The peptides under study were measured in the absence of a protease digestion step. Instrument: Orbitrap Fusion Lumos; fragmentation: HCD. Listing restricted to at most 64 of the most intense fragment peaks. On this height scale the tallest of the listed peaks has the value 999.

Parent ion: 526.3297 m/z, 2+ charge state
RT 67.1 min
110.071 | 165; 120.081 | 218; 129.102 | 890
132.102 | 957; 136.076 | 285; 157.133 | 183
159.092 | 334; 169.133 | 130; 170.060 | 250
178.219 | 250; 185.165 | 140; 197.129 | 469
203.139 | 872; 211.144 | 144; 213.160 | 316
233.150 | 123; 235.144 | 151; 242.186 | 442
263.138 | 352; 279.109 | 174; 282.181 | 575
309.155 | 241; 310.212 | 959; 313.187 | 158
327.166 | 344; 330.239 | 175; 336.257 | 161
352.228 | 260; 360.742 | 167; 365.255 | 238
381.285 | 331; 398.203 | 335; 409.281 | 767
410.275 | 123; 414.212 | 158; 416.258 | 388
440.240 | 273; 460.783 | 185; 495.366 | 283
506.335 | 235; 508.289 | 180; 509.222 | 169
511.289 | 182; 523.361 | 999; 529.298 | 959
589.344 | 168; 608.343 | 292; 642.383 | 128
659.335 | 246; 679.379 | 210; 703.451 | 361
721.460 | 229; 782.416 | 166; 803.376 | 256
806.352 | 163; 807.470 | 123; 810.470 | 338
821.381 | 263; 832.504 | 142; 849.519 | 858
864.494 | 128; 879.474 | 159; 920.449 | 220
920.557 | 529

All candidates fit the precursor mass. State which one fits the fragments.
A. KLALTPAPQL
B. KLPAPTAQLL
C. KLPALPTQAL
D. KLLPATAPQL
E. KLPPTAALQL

Choose C, KLPALPTQAL. b and y ions matched: 5 for A, 8 for B, 12 for C, 7 for D and 5 for E.

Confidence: 0.99
Peak identities:
132.102,y1+
203.139,y2+
242.186,b2+
282.181,LPA internal
309.155,PTQ-H2O internal
313.187,y3-H2O+
327.166,PTQ internal
352.228,b7-H2O++
398.203,PTQA internal
410.275,b4+
416.258,b8-H2O++
460.783,b9++
495.366,a5+
506.335,b5-NH3+
511.289,y5-H2O+
523.361,b5+
529.298,y5+
608.343,PALPTQ internal
642.383,y6+
703.451,b7-H2O+
721.460,b7+
810.470,y8+
849.519,b8+
920.557,b9+